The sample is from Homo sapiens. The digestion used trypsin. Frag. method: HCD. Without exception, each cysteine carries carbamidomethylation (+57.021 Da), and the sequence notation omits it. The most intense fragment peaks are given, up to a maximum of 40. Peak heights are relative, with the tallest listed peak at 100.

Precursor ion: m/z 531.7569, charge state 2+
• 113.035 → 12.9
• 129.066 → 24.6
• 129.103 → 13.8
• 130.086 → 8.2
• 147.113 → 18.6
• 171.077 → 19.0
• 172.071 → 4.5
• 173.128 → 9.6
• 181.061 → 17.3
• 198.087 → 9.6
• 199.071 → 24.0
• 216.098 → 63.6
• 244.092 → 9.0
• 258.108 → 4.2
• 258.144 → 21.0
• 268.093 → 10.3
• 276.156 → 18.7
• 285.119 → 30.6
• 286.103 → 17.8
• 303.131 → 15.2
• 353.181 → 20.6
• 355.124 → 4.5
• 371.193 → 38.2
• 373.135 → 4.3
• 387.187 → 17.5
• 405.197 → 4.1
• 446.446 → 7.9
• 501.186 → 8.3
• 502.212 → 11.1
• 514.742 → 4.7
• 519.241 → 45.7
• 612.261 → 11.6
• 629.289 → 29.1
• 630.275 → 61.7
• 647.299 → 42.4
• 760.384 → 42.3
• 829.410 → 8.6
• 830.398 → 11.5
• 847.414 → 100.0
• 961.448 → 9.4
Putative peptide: TNSLQNEEK
Confidence: 0.99
Theoretical neutral mass: 1061.4989 Da
Precursor mass error: +0.3 ppm
Neutral mass: 1061.499 Da
Order not fixed by the main ion series: T1-N2
Explained peaks: 847.414: y7, 216.098: b2, 630.275: y5-17, 519.241: y4, 647.299: y5, 760.384: y6, 285.119: b3-18, 629.289: y5-18, 199.071: b2-17, 258.144: y2-18, 276.156: y2, 147.113: y1, 286.103: b3-17, 387.187: y3-18, 303.131: b3, 129.103: y1-18, 502.212: y4-17, 198.087: b2-18, 244.092: internal NE, 829.410: y7-18, 130.086: y1-17, 355.124: internal NEE-18, 373.135: internal NEE, 405.197: y3